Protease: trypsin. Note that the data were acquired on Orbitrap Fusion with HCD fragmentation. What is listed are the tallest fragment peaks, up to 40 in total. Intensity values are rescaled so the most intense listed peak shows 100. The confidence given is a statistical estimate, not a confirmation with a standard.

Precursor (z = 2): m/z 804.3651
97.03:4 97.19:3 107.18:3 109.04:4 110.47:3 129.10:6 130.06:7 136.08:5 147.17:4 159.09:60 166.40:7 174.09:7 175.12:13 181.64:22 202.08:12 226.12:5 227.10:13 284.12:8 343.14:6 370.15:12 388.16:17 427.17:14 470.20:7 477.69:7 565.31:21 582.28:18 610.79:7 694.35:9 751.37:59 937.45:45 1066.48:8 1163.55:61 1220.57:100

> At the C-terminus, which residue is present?
Arginine, i.e. R.

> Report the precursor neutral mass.
Evaluating 2 × (m/z − 1.00728) gives 1606.716 Da.

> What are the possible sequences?
1. NSWGPEWGEGGYLR	99%

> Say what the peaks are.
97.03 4 ?
97.19 3 ?
107.18 3 ?
109.04 4 ?
110.47 3 ?
129.10 6 ?
130.06 7 ?
136.08 5 immonium Y
147.17 4 ?
159.09 60 immonium W
166.40 7 ?
174.09 7 a2
175.12 13 y1
181.64 22 ?
202.08 12 b2
226.12 5 ?
227.10 13 internal PE
284.12 8 internal GPE
343.14 6 ?
370.15 12 b3-H2O
388.16 17 b3
427.17 14 b4-H2O
470.20 7 ?
477.69 7 ?
565.31 21 y5
582.28 18 y10(2+)
610.79 7 y11(2+)
694.35 9 y6
751.37 59 y7
937.45 45 y8
1066.48 8 y9
1163.55 61 y10
1220.57 100 y11

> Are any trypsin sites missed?
There are none.

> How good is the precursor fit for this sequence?
By calculation the m/z is 804.3655, which means an error of -0.5 ppm.